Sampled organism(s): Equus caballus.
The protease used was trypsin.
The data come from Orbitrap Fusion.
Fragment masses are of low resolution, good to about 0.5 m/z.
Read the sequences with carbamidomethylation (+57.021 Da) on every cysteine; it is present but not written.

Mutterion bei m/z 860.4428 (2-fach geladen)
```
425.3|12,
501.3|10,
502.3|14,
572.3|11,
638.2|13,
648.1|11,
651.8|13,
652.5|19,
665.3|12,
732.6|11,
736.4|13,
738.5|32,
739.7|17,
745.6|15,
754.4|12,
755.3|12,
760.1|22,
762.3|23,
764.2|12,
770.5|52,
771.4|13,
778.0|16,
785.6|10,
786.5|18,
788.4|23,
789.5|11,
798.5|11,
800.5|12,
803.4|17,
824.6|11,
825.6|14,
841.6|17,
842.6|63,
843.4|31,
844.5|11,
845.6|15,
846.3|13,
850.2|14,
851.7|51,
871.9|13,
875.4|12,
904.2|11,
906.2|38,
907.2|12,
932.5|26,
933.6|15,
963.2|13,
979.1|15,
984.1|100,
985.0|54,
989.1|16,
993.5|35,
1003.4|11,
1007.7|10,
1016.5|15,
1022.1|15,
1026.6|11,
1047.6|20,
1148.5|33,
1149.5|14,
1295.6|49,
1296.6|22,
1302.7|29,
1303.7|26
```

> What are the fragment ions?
{"y6": 762.3, "y7 +L": 875.4, "y8 +G": 932.5, "y9 +D": 1047.6, "y10 +T": 1148.5, "y11 +F": 1295.6, "y13^2+ +LV": 754.4, "b4": 425.3, "b5 +F": 572.3, "b7 +TD": 788.4, "b8 +G": 845.6, "b7-H2O": 770.5, "parent-H2O^2+": 851.7, "b7-H2O isotope": 771.4, "b7 isotope": 789.5, "y8 isotope": 933.6, "y10 isotope": 1149.5, "y11 isotope": 1296.6}

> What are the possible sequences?
#1 VLLVFTDGLDDDLER (99%)

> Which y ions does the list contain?
y6, y7, y8, y9, y10, y11 and y13.

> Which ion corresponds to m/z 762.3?
For m/z 762.3, the assignment is y6: the last 6 residues (DDDLER), charge 1+.

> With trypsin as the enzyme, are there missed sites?
The peptide contains none.